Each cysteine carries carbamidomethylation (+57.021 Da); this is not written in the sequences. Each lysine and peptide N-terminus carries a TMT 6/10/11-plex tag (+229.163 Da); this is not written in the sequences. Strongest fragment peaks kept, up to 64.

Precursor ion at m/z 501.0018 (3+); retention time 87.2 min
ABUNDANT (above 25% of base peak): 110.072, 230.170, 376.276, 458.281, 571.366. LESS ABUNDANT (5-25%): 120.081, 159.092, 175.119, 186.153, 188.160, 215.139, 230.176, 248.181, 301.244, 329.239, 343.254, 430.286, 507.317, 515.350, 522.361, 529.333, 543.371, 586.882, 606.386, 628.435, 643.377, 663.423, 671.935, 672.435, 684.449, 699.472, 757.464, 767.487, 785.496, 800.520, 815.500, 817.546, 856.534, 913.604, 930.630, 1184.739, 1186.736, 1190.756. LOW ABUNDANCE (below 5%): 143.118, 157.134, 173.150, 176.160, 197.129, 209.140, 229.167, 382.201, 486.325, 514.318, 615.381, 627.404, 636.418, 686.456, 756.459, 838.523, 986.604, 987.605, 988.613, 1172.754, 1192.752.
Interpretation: VEILTALRK
Reliability: very high, 99%
Modified residues: only the fixed ones
Elemental formula: C63[13C]8H127N15[15N]2O17
Monoisotopic mass: 1499.9805 Da
Precursor error: +2.0 ppm
Backbone bonds with an ion: 7 of 8
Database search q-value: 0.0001
Source protein: Protein LZIC (LZIC, Q8WZA0)
Residues: 132-140
Organism: Homo sapiens
Measured neutral mass: 1499.984 Da
Peak labels: 376.276 [y1], 817.546 [y5], 930.630 [y6], 522.361 [y7++], 1172.754 [y8], 586.882 [y8++], 329.239 [b1], 458.281 [b2], 571.366 [b3], 684.449 [b4], 785.496 [b5], 856.534 [b6], 515.350 [y2-NH3], 628.435 [y3-NH3], 699.472 [y4-NH3], 800.520 [y5-NH3], 913.604 [y6-NH3], 767.487 [b5-H2O], 838.523 [b6-H2O], 301.244 [a1], 430.286 [a2], 543.371 [a3], 197.129 [internal LT-H2O], 215.139 [internal LT], 230.170 [cleaved tag]

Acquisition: Origin (species): Homo sapiens. Recorded for this sample: run type: fraction series; material: cells; fraction: 8. Digestion was done with trypsin. The fragmentation method was HCD, and the measurements were made on Q Exactive HF.